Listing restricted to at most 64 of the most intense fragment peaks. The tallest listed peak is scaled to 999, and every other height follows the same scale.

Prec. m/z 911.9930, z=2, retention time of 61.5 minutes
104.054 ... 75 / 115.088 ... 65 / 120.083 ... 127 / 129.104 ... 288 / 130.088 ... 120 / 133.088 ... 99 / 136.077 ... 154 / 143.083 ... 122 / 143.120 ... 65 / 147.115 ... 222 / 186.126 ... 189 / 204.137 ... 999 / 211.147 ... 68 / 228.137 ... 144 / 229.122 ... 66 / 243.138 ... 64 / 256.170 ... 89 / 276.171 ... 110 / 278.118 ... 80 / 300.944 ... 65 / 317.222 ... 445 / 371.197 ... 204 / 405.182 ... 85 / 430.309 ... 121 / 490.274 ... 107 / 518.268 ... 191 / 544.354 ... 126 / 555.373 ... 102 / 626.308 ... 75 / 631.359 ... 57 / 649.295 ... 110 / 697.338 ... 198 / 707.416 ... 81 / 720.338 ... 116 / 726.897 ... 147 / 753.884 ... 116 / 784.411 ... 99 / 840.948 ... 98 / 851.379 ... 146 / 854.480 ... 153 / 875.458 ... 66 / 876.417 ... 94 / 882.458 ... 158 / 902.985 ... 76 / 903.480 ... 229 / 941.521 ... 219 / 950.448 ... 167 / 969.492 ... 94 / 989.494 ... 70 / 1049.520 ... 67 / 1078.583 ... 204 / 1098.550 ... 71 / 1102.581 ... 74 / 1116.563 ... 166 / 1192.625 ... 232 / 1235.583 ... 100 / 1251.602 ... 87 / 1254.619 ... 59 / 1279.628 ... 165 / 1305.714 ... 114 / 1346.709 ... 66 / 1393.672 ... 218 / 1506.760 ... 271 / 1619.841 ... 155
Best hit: AALDFLNHSFYNLIGK
Match confidence: 0.99
Next best: none found
Calculated mass: 1821.9414 Da
Precursor mass error: +16.5 ppm
Source protein: Glucose-6-phosphate isomerase (pgi, A0A2R8A240)
Precursor neutral mass: 1821.971 Da
Peak assignments:
104.054 ... 75 = ? / 115.088 ... 65 = a(2) / 120.083 ... 127 = immonium F / 129.104 ... 288 = y(1)-H2O / 130.088 ... 120 = y(1)-NH3 / 133.088 ... 99 = ? / 136.077 ... 154 = immonium Y / 143.083 ... 122 = b(2) / 143.120 ... 65 = ? / 147.115 ... 222 = y(1) / 186.126 ... 189 = y(2)-H2O / 204.137 ... 999 = y(2) / 211.147 ... 68 = ? / 228.137 ... 144 = LN internal / 229.122 ... 66 = LD internal / 243.138 ... 64 = ? / 256.170 ... 89 = b(3) / 276.171 ... 110 = ? / 278.118 ... 80 = YN internal / 300.944 ... 65 = ? / 317.222 ... 445 = y(3) / 371.197 ... 204 = b(4) / 405.182 ... 85 = ? / 430.309 ... 121 = y(4) / 490.274 ... 107 = a(5) / 518.268 ... 191 = b(5) / 544.354 ... 126 = y(5) / 555.373 ... 102 = ? / 626.308 ... 75 = ? / 631.359 ... 57 = b(6) / 649.295 ... 110 = ? / 697.338 ... 198 = b(12)++ / 707.416 ... 81 = y(6) / 720.338 ... 116 = ? / 726.897 ... 147 = y(12)++ / 753.884 ... 116 = b(13)++ / 784.411 ... 99 = y(13)++ / 840.948 ... 98 = y(14)++ / 851.379 ... 146 = ? / 854.480 ... 153 = ? / 875.458 ... 66 = ? / 876.417 ... 94 = ? / 882.458 ... 158 = b(8) / 902.985 ... 76 = precursor-H2O++ / 903.480 ... 229 = precursor-NH3++ / 941.521 ... 219 = y(8) / 950.448 ... 167 = ? / 969.492 ... 94 = b(9) / 989.494 ... 70 = ? / 1049.520 ... 67 = ? / 1078.583 ... 204 = y(9) / 1098.550 ... 71 = b(10)-H2O / 1102.581 ... 74 = ? / 1116.563 ... 166 = b(10) / 1192.625 ... 232 = y(10) / 1235.583 ... 100 = ? / 1251.602 ... 87 = ? / 1254.619 ... 59 = ? / 1279.628 ... 165 = b(11) / 1305.714 ... 114 = y(11) / 1346.709 ... 66 = ? / 1393.672 ... 218 = b(12) / 1506.760 ... 271 = b(13) / 1619.841 ... 155 = b(14)

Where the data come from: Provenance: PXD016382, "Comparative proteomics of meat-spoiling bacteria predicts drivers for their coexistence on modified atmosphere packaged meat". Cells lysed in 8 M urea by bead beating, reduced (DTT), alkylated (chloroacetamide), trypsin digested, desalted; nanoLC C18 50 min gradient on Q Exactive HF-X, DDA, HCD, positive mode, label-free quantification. Conditions of this sample: material: bacterial cells; medium: meat simulation medium; time: exponential growth phase. The digesting enzyme was trypsin. Acquisition: HCD on Q Exactive HF-X.